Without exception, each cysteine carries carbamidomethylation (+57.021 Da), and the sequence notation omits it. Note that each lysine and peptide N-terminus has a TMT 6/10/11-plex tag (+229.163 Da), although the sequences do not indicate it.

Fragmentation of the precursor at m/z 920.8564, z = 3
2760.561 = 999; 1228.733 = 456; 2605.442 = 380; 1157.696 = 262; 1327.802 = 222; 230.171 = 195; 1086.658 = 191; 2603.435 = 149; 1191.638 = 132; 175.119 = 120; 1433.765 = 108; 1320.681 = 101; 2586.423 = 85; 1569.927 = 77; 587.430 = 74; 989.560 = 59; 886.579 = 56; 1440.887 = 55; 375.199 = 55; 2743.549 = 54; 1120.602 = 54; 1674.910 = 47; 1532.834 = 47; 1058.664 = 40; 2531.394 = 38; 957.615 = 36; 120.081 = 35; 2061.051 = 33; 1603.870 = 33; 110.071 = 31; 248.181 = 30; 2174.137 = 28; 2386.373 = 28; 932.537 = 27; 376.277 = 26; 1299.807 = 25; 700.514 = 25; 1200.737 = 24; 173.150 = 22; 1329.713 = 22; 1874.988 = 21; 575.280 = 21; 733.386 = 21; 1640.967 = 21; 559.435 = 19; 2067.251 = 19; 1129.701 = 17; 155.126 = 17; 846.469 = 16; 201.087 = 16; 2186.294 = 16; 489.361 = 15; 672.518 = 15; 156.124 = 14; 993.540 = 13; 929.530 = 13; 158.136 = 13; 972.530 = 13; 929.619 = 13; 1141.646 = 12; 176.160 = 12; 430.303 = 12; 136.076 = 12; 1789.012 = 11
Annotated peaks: 175.12 = y1; 375.20 = y3; 575.28 = y5; 932.54 = y6; 989.56 = y7; 1120.60 = y8; 1191.64 = y9; 1320.68 = y10; 1433.77 = y11; 1532.83 = y12; 1603.87 = y13; 1674.91 = y14; 1874.99 = y16; 2061.05 = y18; 2174.14 = y19; 587.43 = b1; 700.51 = b2; 886.58 = b4; 957.62 = b5; 1086.66 = b6; 1157.70 = b7; 1228.73 = b8; 1327.80 = b9; 1440.89 = b10; 1569.93 = b11; 1640.97 = b12; 2186.29 = b15; 2386.37 = b17; 972.53 = y7-NH3; 559.44 = a1; 672.52 = a2; 929.62 = a5; 1058.66 = a6; 1129.70 = a7; 1200.74 = a8; 1299.81 = a9; 2760.56 = prec; 201.09 = internal-EA; 230.17 = cleaved tag
Potential peptides: {"KIGEAEAAVIEAMGKAEAER": "confident, 99%"}
PTMs: only the fixed ones; Formula: C111[13C]12H209N28[15N]3O37S; Error: +0.5 ppm; Matched intensity: 78%; Backbone bonds with an ion: 16 of 19; Species: Homo sapiens; Residues whose order the peaks leave open: G3-E4, A16-E17, A18-E19

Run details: Sampled organism(s): Homo sapiens. The sample: strain: iPSC line with NKX2-1 GFP and SFTPC tdTomato reporters; material: iPSC-derived alveolar epithelial type 2 cells; genotype: doxycycline-inducible KRAS G12D in AAVS1; extract: whole proteome; tmt mix: doxycycline vs vehicle. Proteins were cut into peptides with trypsin. The instrument used was Q Exactive HF-X. Fragment m/z values are singly charged equivalents where a charge could be assigned, and as recorded otherwise.